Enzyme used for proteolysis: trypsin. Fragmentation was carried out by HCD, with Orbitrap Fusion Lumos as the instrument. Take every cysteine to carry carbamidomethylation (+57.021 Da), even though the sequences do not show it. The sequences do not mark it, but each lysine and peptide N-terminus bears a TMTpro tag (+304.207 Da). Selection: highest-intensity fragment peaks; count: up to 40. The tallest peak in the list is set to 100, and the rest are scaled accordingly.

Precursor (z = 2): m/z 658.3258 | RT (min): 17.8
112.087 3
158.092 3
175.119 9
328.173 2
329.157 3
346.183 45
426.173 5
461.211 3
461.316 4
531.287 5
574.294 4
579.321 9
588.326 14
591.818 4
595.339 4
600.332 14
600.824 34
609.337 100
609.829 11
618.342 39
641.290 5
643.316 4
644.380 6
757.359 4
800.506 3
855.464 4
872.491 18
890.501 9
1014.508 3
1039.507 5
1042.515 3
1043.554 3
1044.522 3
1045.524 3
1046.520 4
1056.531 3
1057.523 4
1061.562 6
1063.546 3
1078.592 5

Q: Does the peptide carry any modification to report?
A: Yes, the peptide carries phosphorylation on S3.

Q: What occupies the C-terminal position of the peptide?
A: Arginine, i.e. R.

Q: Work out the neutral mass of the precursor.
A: The m/z less the proton mass (1.00728), all multiplied by 2, is 1314.637 Da.

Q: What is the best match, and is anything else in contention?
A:
- RNS(ph)LDGGGR [confident]

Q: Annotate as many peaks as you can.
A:
112.087 → immonium R-NH3
158.092 → y1-NH3
175.119 → y1
328.173 → y4-H2O
329.157 → y4-NH3
346.183 → y4
461.211 → y5
461.316 → b1
574.294 → y6
609.337 → parent-H3PO4 2+
643.316 → y7-H3PO4
644.380 → b3-H3PO4
757.359 → y8-H3PO4
872.491 → b5-H3PO4
1043.554 → b8-H3PO4

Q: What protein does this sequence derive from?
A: Kinesin-like protein KIF1C (KIF1C, O43896), residues 1031 to 1039.

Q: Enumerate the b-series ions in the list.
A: b1.

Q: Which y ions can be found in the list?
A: y1, y4, y5 and y6.